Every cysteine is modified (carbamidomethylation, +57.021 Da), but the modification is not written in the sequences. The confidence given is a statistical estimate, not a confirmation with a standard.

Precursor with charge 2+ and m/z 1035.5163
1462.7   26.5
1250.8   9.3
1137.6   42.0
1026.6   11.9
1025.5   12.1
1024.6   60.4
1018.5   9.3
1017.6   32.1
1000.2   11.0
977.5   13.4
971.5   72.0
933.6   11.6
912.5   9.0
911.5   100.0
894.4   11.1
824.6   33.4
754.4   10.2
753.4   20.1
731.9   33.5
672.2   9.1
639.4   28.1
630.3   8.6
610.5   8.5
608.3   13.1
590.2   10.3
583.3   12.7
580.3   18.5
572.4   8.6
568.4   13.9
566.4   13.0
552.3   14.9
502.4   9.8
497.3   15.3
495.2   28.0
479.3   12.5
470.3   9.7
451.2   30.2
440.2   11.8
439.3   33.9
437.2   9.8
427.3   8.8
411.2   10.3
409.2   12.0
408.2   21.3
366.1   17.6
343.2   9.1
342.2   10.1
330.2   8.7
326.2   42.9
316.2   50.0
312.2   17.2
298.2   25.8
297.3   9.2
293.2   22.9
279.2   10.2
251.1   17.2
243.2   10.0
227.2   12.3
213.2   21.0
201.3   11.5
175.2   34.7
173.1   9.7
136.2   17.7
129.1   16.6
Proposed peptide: LSDYEPDILISANAAGQHR
How sure: almost certain, 99%
Elemental formula: C89H140N26O31 | Precursor mass error: +0.1 ppm | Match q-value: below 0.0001
Interpreted peaks: 136.2 is Y immonium | 173.1 is a2 | 175.2 is y1 | 201.3 is b2 | 298.2 is b3-H2O | 312.2 is y2 | 316.2 is b3 | 440.2 is y3 | 451.2 is a4 | 479.3 is b4 | 497.3 is y4 | 568.4 is y5 | 580.3 is a5 | 590.2 is b5-H2O | 608.3 is b5 | 639.4 is y6 | 731.9 is y14²⁺ | 753.4 is y7 | 754.4 is y7 M+1 | 824.6 is y8 | 911.5 is y9 | 912.5 is y9 M+1 | 1024.6 is y10 | 1025.5 is y10 M+1 | 1137.6 is y11 | 1250.8 is y12 | 1462.7 is y14

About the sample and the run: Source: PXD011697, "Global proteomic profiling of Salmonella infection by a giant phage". Sample details: organism: Salmonella enterica serovar Typhimurium; material: cells; medium: M9CA medium with glucose. Digestion protease: trypsin. Run on Orbitrap Fusion Lumos. Low-resolution MS/MS; allow 0.5 m/z on fragment masses.